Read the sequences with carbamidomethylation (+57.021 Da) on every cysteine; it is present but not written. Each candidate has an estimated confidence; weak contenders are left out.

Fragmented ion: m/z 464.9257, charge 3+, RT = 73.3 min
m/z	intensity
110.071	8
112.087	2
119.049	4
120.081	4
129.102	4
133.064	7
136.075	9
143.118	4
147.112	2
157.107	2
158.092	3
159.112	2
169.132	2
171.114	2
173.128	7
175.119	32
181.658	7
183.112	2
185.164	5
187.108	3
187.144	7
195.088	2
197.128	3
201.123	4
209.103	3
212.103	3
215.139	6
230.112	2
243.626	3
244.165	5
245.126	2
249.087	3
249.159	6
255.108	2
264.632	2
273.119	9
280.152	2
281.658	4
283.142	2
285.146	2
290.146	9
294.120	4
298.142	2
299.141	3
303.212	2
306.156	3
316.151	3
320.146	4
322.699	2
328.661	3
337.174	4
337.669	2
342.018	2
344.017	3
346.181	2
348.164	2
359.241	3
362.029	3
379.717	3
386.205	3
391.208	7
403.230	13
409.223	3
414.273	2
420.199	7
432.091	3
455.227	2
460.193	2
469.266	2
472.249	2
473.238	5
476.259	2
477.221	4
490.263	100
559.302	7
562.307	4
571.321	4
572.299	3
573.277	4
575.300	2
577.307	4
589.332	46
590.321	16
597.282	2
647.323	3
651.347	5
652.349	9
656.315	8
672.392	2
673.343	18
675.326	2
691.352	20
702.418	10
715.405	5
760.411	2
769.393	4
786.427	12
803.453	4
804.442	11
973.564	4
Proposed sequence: NPAHGLTLVSLDR, probability 99%
Molecular formula: C60H101N19O19
Calculated mass: 1391.7521 Da
Mass error: +2.3 ppm
Share of listed intensity explained: 68%
Bonds covered: 11 of 12
Source protein: DNA 3'-5' helicase XPB (XPB, O53873)
Position in protein: 101-113
Residues whose order the peaks leave open: N1-P2
Ion assignments: 175.119 y1 | 290.146 y2 | 403.230 y3 | 490.263 y4 | 589.332 y5 | 702.418 y6 | 803.453 y7 | 973.564 y9 | 212.103 b2 | 283.142 b3 | 420.199 b4 | 477.221 b5 | 691.352 b7 | 346.181 b7++ | 804.442 b8 | 157.107 y1-H2O | 158.092 y1-NH3 | 273.119 y2-NH3 | 386.205 y3-NH3 | 472.249 y4-H2O | 473.238 y4-NH3 | 571.321 y5-H2O | 460.193 b5-NH3 | 230.112 b5-H2O++ | 572.299 b6-H2O | 573.277 b6-NH3 | 673.343 b7-H2O | 337.174 b7-H2O++ | 337.669 b7-NH3++ | 786.427 b8-H2O | 143.118 int GL-CO | 159.112 int VS-CO | 171.114 int GL | 173.128 int SL-CO | 183.112 int SL-H2O | 187.108 int VS | 187.144 int LT-CO | 195.088 int HG | 197.128 int LT-H2O | 201.123 int SL | 209.103 int AH | 215.139 int LT | 298.142 int SLD-H2O | 306.156 int PAH | 316.151 int SLD | 409.223 int HGLT | 476.259 int PAHGL | 577.307 int PAHGLT | 110.071 Imm-H | 112.087 Imm-R-NH3

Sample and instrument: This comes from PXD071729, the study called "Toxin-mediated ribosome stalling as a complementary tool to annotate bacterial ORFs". The sample derives from Mycobacterium tuberculosis H37Rv. The digest was prepared with trypsin. Measurements were performed with Orbitrap Eclipse as the instrument.